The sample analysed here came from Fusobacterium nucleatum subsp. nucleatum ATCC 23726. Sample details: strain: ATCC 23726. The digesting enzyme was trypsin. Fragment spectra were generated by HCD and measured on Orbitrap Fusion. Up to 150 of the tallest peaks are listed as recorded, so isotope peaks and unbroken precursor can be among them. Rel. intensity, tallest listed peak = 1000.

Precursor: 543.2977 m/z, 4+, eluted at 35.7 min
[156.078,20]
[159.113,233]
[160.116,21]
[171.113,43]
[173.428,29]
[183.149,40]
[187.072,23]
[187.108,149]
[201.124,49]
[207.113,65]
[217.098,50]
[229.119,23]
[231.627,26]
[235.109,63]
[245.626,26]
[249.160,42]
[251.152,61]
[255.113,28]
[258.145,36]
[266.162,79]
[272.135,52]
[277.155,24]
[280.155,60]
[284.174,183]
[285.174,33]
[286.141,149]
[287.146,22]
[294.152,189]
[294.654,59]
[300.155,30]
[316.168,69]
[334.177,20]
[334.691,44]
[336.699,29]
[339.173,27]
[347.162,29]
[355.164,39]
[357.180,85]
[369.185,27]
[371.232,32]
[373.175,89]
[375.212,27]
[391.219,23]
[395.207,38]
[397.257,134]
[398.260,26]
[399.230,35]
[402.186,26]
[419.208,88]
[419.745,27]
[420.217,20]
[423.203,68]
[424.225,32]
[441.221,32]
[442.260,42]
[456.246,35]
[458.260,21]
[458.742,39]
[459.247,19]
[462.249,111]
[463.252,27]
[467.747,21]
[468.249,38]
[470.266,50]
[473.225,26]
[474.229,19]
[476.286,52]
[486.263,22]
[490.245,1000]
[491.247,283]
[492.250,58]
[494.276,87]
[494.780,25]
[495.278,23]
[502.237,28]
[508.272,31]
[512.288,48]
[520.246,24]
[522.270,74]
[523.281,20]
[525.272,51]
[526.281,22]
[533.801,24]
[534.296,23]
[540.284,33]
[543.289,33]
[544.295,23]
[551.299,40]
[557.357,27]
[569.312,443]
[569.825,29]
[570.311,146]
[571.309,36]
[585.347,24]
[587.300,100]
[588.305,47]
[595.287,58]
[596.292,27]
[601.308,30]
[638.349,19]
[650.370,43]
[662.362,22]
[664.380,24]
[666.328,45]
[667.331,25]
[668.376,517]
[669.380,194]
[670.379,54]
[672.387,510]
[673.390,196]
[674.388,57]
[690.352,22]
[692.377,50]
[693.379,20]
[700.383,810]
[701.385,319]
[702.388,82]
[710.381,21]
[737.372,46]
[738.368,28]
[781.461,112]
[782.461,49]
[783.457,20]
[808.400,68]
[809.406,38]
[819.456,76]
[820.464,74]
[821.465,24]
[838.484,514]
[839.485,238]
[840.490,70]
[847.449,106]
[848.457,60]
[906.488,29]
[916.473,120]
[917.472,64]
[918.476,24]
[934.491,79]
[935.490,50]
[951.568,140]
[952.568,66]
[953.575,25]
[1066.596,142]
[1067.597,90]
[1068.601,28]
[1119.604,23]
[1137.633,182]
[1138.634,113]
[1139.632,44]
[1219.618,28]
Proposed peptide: DRFAPIFSVADLGIVGDLHK [high, 99%]
Mods: none
Elemental formula: C100H156N26O28
Calculated monoisotopic mass: 2169.1582 Da
Backbone bonds with an ion: 17 of 19
Source protein: Electron transfer flavoprotein FAD-binding domain protein (etfA, D5RDU7)
Location: 356-375
Organism: Fusobacterium nucleatum
Observed mass: 2169.162 Da
Order not fixed by the main ion series: D1-R2, H19-K20
Ion assignments: y2 (284.174) | y3 (397.257) | y4 (512.288) | y5 (569.312) | y6 (668.376) | y6++ (334.691) | y7 (781.461) | y8 (838.484) | y8++ (419.745) | y9 (951.568) | y9++ (476.286) | y10 (1066.596) | y10++ (533.801) | y11 (1137.633) | y13++ (662.362) | b2 (272.135) | b3 (419.208) | b4 (490.245) | b4++ (245.626) | b5 (587.300) | b5++ (294.152) | b6 (700.383) | b7 (847.449) | b7++ (424.225) | b8 (934.491) | b8++ (467.747) | b11 (1219.618) | y2-H2O (266.162) | y4-H2O (494.276) | y5-H2O (551.299) | y6-H2O (650.370) | b2-NH3 (255.113) | b3-NH3 (402.186) | b8-H2O (916.473) | b8-H2O++ (458.742) | b9-H2O++ (508.272) | b11-H2O++ (601.308) | a4 (462.249) | a6 (672.387) | a7 (819.456) | a8 (906.488) | int. SV-CO (159.113) | int. VA (171.113) | int. AD (187.072) | int. SV (187.108) | int. DL-CO (201.124) | int. FS-CO (207.113) | int. FS-H2O (217.098) | int. DL (229.119) | int. FS (235.109) | int. LH (251.152) | int. SVA (258.145) | int. VAD (286.141) | int. ADL (300.155) | int. FAP (316.168) | int. FSV (334.177) | int. ADLG (357.180) | int. SVAD (373.175) | int. VADL (399.230) | int. GDLH (423.203) | int. SV-CO iso1 (160.116) | int. VAD iso1 (287.146) | b5++ iso1 (294.654) | y3 iso1 (398.260) | b8-H2O++ iso1 (459.247) | a4 iso1 (463.252) | b4 iso1 (491.247) | b4 iso2 (492.250) | y4-H2O iso1 (495.278) | y5 iso1 (570.311) | y5 iso2 (571.309) | b5 iso1 (588.305) | y6 iso1 (669.380) | y6 iso2 (670.379) | a6 iso1 (673.390) | a6 iso2 (674.388) | b6 iso1 (701.385) | b6 iso2 (702.388) | y7 iso1 (782.461) | a7 iso1 (820.464) | a7 iso2 (821.465) | y8 iso1 (839.485) | y8 iso2 (840.490) | b7 iso1 (848.457) | b8-H2O iso1 (917.472) | b8-H2O iso2 (918.476) | b8 iso1 (935.490) | y9 iso1 (952.568) | y9 iso2 (953.575) | y10 iso1 (1067.597) | y10 iso2 (1068.601) | y11 iso1 (1138.634) | y11 iso2 (1139.632)